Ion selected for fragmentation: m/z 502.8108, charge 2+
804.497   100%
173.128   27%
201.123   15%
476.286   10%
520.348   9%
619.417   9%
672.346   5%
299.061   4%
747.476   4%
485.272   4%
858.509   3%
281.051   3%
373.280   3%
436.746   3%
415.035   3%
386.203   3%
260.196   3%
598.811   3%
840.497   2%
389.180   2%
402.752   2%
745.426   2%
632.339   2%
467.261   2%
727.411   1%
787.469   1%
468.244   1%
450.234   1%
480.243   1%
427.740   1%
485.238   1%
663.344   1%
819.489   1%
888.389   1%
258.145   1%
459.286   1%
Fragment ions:
- 260.196: y2 +LK
- 373.280: y3 +L
- 520.348: y4 +F
- 619.417: y5 +V
- 747.476: y6 +Q
- 804.497: y7 +G
- 402.752: y7++
- 201.123: b2 +SI
- 258.145: b3 +G
- 386.203: b4 +Q
- 485.272: b5 +V
- 632.339: b6 +F
- 745.426: b7 +L
- 858.509: b8 +L
- 787.469: y7-NH3
- 467.261: b5-H2O
- 468.244: b5-NH3
- 727.411: b7-H2O
- 840.497: b8-H2O
- 173.128: a2
Assignment: SIGQVFLLK
Reliability: 99%
Not ruled out: -
Chemical formula: C48H81N11O12
Precursor error: +0.4 ppm
Explained intensity: 82%
Backbone bonds with an ion: 7 of 8
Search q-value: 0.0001
From protein: Transmembrane emp24 domain-containing protein 7 (TMED7, Q9Y3B3)
Order not fixed by the main ion series: S1-I2

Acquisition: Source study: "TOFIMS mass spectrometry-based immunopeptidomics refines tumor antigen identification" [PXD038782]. Species: Homo sapiens. HLA class I and II immunoaffinity purification (W6/32, Tü39, L243); peptides analysed in technical replicates on nanoElute-timsTOF Pro in PASEF mode with CID, or on Ultimate 3000-Orbitrap Fusion Lumos with CID/HCD, 90 min gradient. Recorded for this sample: extract: HLA ligand immunoaffinity purification; method: Orbitrap Fusion Lumos DDA. These are peptides measured without any protease digest. Note that fragmentation was by CID.